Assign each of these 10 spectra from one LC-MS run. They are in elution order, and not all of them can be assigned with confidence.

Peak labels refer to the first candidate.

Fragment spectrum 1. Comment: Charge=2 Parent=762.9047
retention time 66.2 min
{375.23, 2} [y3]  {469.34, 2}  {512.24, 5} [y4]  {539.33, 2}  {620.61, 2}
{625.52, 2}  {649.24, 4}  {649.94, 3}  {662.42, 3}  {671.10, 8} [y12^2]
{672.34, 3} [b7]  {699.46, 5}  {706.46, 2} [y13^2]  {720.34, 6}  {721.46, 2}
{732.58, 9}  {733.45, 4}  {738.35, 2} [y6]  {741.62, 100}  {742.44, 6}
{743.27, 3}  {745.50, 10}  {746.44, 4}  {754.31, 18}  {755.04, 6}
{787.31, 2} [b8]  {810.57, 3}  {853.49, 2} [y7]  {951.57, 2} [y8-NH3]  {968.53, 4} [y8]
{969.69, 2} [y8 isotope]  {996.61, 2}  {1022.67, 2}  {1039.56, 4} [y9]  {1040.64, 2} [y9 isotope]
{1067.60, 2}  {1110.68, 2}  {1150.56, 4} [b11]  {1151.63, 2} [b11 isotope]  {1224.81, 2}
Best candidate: LATEAADDILHGK[Carbamyl]K
Posterior probability: 0.85
Also possible: -

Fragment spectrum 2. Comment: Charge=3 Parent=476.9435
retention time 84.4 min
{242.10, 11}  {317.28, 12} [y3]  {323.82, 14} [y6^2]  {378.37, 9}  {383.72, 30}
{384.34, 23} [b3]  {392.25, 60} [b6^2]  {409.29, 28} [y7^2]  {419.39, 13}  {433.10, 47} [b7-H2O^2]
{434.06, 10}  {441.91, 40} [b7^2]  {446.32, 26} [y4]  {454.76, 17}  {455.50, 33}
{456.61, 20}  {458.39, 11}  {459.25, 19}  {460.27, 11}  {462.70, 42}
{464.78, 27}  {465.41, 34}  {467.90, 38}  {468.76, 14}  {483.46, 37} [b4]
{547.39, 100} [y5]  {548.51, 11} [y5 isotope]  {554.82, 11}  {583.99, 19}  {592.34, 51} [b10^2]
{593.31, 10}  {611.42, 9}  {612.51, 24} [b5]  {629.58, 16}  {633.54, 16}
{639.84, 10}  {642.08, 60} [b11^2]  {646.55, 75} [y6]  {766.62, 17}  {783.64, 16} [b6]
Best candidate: RNLVEK[Carbamyl]VTEAVK
Posterior probability: 0.90
Also possible: -

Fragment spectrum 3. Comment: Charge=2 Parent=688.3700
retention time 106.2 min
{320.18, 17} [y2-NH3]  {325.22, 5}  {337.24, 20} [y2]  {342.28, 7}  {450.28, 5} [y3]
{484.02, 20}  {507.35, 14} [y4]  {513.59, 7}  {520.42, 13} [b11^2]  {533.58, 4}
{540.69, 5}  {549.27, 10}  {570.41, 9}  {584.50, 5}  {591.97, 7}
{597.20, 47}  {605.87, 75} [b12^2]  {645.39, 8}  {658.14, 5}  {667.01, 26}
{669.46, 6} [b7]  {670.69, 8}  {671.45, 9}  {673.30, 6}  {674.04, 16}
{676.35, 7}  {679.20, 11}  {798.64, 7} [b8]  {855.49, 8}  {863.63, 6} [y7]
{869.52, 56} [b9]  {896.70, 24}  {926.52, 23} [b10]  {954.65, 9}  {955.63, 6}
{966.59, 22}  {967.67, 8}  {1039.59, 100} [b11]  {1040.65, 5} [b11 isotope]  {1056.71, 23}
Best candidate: ALADAAREAGLK[Carbamyl]F
Posterior probability: 0.90
Also possible: -

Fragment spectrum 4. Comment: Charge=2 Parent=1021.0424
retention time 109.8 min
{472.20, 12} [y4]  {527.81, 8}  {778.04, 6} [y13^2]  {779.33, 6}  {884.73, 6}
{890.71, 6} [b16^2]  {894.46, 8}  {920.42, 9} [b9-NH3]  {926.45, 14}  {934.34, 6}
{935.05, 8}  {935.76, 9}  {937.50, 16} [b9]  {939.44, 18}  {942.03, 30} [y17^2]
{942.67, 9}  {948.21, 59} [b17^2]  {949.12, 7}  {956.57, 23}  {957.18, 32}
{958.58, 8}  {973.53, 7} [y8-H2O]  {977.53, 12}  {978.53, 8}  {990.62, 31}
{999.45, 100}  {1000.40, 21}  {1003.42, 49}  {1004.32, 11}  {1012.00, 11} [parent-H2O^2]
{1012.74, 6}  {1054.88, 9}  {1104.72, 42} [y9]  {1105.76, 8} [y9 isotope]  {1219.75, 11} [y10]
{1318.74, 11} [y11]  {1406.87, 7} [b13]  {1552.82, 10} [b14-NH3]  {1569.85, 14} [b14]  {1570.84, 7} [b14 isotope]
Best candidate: [Carbamyl]-DGISAHVVDLRTVYPLDK
Posterior probability: 0.75
Also possible: -

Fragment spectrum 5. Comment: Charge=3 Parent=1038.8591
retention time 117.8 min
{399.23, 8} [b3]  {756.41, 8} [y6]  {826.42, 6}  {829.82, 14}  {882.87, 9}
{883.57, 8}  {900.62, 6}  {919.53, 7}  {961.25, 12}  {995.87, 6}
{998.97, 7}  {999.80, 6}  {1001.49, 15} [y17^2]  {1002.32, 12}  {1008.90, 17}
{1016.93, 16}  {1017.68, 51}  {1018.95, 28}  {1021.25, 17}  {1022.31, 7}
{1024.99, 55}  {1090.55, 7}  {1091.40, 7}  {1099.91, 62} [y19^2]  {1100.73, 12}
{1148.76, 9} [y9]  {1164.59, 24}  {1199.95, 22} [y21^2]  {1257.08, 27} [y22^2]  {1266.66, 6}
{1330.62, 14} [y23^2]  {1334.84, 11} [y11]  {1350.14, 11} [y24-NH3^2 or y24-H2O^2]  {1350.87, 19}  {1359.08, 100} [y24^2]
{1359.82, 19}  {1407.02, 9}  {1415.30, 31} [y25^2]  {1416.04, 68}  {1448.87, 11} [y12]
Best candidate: [Carbamyl]-NKLGFNAEPVRLGQVNGETQYALDYFK
Posterior probability: 0.25
Also possible: NK[Carbamyl]LGFNAEPVRLGQVNGETQYALDYFK (confidence 0.15)
Too few site-determining ions to place the modification firmly.

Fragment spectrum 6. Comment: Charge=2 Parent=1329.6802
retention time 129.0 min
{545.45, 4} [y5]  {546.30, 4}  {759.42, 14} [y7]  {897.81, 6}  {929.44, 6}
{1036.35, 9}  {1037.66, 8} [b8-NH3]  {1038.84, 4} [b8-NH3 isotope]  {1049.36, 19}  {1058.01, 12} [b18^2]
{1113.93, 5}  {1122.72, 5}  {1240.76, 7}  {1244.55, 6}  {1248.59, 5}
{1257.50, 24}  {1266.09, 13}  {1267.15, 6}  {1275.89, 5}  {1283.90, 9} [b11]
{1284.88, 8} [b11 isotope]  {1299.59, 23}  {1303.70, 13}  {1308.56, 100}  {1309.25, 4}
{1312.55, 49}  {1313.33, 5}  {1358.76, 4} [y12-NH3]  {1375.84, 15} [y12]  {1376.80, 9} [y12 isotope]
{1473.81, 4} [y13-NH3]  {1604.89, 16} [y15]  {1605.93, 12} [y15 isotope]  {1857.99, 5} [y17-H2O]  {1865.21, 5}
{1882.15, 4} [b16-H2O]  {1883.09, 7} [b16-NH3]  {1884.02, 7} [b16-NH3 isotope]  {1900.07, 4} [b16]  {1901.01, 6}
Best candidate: [Carbamyl]-LRPFLLRDGGDC[Carbamidomethyl]ELVDVDEGIVK
Posterior probability: 0.30
Also possible: -

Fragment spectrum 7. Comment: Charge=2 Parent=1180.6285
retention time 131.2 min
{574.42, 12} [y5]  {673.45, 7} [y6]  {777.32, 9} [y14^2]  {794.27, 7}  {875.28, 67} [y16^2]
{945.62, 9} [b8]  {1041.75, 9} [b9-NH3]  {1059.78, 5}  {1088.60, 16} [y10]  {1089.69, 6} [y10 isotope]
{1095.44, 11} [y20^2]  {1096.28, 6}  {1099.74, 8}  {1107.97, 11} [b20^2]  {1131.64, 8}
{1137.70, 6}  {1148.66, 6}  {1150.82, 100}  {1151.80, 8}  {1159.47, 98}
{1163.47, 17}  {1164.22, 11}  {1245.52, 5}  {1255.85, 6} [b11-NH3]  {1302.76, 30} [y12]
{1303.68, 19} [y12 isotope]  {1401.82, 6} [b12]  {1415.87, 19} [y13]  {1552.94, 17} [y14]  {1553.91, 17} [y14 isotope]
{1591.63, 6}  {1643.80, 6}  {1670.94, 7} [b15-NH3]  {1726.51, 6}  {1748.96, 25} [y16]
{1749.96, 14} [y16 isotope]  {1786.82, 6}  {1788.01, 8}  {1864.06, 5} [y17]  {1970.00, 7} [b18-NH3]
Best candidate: [Carbamyl]-QLVLDPVHIDVENATVAENIK
Posterior probability: 0.70
Also possible: -

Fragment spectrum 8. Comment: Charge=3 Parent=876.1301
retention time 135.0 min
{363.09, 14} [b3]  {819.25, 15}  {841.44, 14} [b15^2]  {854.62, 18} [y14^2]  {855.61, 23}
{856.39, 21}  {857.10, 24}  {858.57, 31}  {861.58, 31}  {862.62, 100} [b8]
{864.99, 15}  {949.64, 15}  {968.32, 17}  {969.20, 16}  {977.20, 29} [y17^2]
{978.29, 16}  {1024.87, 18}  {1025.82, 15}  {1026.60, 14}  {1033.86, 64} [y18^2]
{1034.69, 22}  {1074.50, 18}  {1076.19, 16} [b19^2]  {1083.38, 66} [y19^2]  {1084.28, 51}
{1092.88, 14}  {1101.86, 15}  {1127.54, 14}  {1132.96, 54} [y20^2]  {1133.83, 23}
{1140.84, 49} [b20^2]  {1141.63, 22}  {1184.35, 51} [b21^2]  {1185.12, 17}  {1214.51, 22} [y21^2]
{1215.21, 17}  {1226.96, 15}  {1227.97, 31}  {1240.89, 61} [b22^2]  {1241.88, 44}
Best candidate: [Carbamyl]-GVYVVISTGRTLMTC[Carbamidomethyl]RELAESLK
Posterior probability: 0.75
Also possible: -

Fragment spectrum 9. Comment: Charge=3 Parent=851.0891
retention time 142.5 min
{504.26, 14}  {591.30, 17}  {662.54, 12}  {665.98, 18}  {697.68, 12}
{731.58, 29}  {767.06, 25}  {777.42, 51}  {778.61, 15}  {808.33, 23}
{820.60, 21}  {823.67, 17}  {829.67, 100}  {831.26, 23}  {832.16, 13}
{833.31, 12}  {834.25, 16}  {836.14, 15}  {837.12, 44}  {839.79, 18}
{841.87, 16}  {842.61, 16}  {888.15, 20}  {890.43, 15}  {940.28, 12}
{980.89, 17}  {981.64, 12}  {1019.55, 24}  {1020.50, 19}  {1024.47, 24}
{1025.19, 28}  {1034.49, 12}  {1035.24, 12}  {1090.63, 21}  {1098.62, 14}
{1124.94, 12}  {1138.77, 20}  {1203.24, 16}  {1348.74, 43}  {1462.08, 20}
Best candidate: unidentified

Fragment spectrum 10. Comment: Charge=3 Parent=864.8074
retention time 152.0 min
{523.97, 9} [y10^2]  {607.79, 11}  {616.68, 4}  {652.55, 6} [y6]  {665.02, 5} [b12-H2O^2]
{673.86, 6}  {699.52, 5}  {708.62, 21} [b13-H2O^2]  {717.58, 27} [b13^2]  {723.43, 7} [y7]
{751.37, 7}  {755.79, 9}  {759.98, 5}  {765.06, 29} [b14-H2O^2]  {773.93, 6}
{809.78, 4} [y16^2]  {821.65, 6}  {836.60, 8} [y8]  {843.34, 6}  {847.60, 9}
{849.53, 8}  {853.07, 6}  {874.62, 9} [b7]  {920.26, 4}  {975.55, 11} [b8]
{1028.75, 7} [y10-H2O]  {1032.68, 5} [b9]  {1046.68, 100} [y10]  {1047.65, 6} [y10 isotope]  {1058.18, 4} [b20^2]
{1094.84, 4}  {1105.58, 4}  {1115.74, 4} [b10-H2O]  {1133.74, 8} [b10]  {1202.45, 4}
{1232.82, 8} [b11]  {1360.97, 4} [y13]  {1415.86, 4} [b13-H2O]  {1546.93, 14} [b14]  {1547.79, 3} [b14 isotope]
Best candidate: [Carbamyl]-LYALRDVTGTVNSIPLIASSIMSK
Posterior probability: 0.70
Also possible: -

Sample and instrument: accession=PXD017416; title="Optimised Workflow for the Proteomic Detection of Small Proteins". The sample derives from Bacillus subtilis subsp. subtilis str. 168. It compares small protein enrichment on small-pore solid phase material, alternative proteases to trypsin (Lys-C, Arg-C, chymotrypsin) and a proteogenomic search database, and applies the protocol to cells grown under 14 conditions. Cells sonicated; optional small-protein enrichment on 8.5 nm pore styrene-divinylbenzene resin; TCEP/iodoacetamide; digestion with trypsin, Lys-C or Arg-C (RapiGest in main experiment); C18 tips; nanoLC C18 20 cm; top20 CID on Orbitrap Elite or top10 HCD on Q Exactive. Sample conditions: strain: 168 trp+; material: cells; extract: Lys-C digest; method: LTQ Orbitrap Elite, CID. Enzyme used for proteolysis: trypsin. Fragmented by CID. Fragment m/z values are accurate only to about 0.5.